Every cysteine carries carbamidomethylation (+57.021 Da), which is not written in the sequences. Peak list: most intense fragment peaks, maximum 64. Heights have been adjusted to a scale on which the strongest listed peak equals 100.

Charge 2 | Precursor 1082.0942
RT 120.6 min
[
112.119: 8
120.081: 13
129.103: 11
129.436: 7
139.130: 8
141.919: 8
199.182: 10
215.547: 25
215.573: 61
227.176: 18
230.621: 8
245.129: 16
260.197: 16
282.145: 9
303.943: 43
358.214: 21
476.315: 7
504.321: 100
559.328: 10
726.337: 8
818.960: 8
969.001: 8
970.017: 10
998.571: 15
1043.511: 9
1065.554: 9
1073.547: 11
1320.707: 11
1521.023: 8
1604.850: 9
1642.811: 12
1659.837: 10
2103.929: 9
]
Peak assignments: 504.321 [y4]; 358.214 [int PFL]; 227.176 [b2]; 245.129 [int PF]; 260.197 [y2]; 998.571 [y8]; 120.081 [F immonium]; 1642.811 [b15-NH3]; 1320.707 [y11]; 129.103 [y1-H2O]; 199.182 [a2]; 1659.837 [b15]; 559.328 [b5]; 1604.850 [y14]; 969.001 [y17++]
Assignment: LLFNAGNIANHFFTVPFLK, probability 0.90
Monoisotopic mass: 2162.1677 Da | Explained intensity: 52% | Taxon: Mus musculus | Residues the ladder does not order: F3-A5, G6-I8, A9-H11, F12-V15, P16-F17, L18-K19

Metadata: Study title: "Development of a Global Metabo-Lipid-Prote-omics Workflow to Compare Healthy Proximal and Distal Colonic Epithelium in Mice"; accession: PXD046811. The sample comes from Mus musculus. The protease here was trypsin. Fragmentation: HCD; instrument: Q Exactive HF-X.